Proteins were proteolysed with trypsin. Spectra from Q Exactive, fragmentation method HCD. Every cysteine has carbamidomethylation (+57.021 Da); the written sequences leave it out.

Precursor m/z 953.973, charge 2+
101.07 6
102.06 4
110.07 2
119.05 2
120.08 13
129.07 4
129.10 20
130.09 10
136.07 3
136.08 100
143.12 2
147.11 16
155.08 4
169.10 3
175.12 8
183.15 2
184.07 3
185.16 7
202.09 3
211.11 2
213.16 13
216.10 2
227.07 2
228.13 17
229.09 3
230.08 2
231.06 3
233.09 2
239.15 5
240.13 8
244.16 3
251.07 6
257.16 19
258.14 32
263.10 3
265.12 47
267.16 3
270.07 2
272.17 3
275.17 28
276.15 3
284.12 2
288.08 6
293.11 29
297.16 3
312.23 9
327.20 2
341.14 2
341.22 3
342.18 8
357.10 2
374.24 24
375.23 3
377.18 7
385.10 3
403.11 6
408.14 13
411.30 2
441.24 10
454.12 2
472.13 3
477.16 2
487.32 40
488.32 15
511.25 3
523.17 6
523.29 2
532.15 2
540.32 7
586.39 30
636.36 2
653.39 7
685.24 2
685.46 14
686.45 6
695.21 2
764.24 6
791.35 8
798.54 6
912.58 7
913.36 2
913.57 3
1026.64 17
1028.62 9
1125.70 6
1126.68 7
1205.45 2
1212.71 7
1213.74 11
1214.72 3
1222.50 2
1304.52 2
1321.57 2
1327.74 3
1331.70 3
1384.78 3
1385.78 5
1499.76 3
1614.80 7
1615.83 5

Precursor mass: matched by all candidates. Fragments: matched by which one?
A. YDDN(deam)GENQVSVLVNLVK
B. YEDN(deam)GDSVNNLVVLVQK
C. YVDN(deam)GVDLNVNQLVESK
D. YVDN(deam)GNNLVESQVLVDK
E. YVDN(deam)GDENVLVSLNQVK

B; YEDN(deam)GDSVNNLVVLVQK.

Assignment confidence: 0.99
Marked peaks: {"136.08": "imm. Y", "265.12": "a2", "487.32": "y4", "258.14": "y2-NH3", "586.39": "y5", "293.11": "b2", "275.17": "y2", "374.24": "y3", "129.10": "y1-H2O", "257.16": "y2-H2O", "1026.64": "y9", "228.13": "internal NL", "147.11": "y1", "685.46": "y6", "408.14": "b3", "213.16": "internal LV", "130.09": "y1-NH3", "441.24": "internal VNNL", "312.23": "internal LVV", "342.18": "internal NNL", "1212.71": "y11", "912.58": "y8", "185.16": "internal LV-CO", "101.07": "imm. Q", "798.54": "y7", "764.24": "b7-H2O", "1125.70": "y10", "403.11": "internal DN(deam)GD", "523.17": "b4", "288.08": "internal DN(deam)G", "1385.78": "y13 iso1", "102.06": "imm. E", "231.06": "internal DN(deam)", "229.09": "internal NN", "1384.78": "y13", "1327.74": "y12", "341.22": "internal LVQ", "1222.50": "b11", "1321.57": "b12", "1304.52": "b12-NH3", "327.20": "internal NLV", "1205.45": "b11-NH3", "695.21": "b6", "411.30": "internal VVLV"}